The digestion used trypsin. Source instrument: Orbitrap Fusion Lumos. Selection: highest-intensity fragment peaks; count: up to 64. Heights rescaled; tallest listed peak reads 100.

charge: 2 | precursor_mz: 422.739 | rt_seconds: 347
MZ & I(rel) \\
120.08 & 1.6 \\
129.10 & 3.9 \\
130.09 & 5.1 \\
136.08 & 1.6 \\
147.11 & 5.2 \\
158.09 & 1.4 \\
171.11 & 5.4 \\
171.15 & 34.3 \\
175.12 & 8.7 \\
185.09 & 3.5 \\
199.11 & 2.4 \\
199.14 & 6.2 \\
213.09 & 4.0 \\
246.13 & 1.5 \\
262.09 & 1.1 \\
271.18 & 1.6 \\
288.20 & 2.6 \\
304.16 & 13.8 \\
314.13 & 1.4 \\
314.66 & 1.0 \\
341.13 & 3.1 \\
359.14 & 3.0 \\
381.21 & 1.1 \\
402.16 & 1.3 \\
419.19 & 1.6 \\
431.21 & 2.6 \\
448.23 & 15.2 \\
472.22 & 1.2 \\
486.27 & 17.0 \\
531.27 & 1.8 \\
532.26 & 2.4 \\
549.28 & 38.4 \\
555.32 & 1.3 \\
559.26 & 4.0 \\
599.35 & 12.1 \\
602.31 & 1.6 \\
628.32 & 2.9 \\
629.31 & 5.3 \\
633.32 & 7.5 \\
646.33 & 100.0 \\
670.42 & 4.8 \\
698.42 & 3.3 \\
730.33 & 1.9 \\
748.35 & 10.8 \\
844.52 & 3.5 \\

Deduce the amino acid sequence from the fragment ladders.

The precursor ion (m/z 422.739, charge 2+) has a neutral mass of 843.463 Da.

The y series is read from the C-terminus and starts from water plus a proton (19.018):
y1 175.12: +156.10 = R
y2 288.20: +113.08 = L/I
y3 448.23: +160.03 = C(+57.02)
y4 549.28: +101.05 = T
y5 646.33: +97.05 = P
Mass difference, last y ion to MH+: 198.14 = a mass that would fit V + V

Reading, N- to C-terminus: [198.14]PTC[Carbamidomethyl]LR (unresolved stretches are given as masses). L stands for leucine or isoleucine, which have the same mass.

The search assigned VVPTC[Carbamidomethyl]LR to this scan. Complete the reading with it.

The gap of 198.14 is VV, calculated 198.137.
Whole peptide: calculated 843.464 Da, measured 843.463.

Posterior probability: 99%
Labelled peaks: 158.09 y1-NH3, 171.11 internal PT-CO, 171.15 a2, 175.12 y1, 199.11 internal PT, 199.14 b2, 262.09 internal TC[Carbamidomethyl], 271.18 y2-NH3, 288.20 y2, 314.66 y5-H2O++, 341.13 internal PTC[Carbamidomethyl]-H2O, 359.14 internal PTC[Carbamidomethyl], 431.21 y3-NH3, 448.23 y3, 472.22 internal PTC[Carbamidomethyl]L, 531.27 y4-H2O, 549.28 y4, 628.32 y5-H2O, 629.31 y5-NH3, 646.33 y5